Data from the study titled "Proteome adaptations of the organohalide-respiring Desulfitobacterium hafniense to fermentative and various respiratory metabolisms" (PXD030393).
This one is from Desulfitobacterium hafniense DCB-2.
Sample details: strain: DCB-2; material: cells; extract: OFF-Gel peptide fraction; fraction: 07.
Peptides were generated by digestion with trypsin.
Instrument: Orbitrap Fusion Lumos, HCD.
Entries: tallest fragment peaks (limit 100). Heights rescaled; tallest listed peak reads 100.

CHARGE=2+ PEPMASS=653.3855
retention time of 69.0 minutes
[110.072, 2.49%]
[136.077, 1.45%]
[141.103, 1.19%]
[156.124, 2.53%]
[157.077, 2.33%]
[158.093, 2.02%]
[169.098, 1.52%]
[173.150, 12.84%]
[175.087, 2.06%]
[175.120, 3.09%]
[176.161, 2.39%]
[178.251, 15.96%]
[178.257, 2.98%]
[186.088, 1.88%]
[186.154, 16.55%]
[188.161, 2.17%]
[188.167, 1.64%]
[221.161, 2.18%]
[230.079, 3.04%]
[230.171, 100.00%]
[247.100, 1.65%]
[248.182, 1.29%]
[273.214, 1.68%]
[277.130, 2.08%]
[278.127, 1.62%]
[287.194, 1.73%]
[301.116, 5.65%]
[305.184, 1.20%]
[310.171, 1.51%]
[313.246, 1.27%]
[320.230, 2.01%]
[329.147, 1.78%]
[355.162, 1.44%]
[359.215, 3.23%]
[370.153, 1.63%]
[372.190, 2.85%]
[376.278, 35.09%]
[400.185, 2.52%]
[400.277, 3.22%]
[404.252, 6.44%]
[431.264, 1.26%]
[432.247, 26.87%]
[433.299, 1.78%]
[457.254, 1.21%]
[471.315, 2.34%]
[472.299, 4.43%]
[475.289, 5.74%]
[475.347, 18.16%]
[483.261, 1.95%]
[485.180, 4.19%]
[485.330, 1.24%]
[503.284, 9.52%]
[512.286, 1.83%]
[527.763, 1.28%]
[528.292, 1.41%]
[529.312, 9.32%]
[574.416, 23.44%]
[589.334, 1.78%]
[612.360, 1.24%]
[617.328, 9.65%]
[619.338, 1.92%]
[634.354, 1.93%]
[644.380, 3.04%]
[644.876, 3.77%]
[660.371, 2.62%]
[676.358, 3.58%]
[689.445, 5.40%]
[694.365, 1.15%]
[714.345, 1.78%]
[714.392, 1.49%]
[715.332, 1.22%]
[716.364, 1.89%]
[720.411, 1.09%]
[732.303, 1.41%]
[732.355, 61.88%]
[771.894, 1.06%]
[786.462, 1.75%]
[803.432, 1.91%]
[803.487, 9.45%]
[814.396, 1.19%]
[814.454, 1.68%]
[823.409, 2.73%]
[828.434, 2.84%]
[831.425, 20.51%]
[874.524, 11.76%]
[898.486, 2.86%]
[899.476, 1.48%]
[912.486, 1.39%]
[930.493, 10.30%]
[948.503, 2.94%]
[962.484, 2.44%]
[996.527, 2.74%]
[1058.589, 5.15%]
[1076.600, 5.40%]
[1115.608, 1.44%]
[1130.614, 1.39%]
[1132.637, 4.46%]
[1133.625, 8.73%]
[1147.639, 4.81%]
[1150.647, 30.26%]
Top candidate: [+229.1629]-W[+15.9949]ANDVVK[+229.1629], probability 90%
Elemental formula: C54[13C]8H98N12[15N]2O16
Mass error: +5.4 ppm
Share of listed intensity explained: 62%
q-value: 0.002
Taxon: Desulfitobacterium hafniense
Neutral mass: 1304.756 Da
Explained peaks:
* 376.278 = y1
* 475.347 = y2
* 574.416 = y3
* 689.445 = y4
* 803.487 = y5
* 874.524 = y6
* 432.247 = b1
* 503.284 = b2
* 617.328 = b3
* 732.355 = b4
* 831.425 = b5
* 930.493 = b6
* 786.462 = y5-17
* 714.345 = b4-18
* 715.332 = b4-17
* 814.396 = b5-17
* 912.486 = b6-18
* 404.252 = a1
* 475.289 = a2
* 589.334 = a3
* 803.432 = a5
* 644.380 = precursor-18^2+
* 644.876 = precursor-17^2+
* 158.093 = AN-28 internal
* 186.088 = AN internal
* 230.079 = ND internal
* 301.116 = AND internal
* 329.147 = NDV internal
* 400.185 = ANDV internal
* 230.171 = whole tag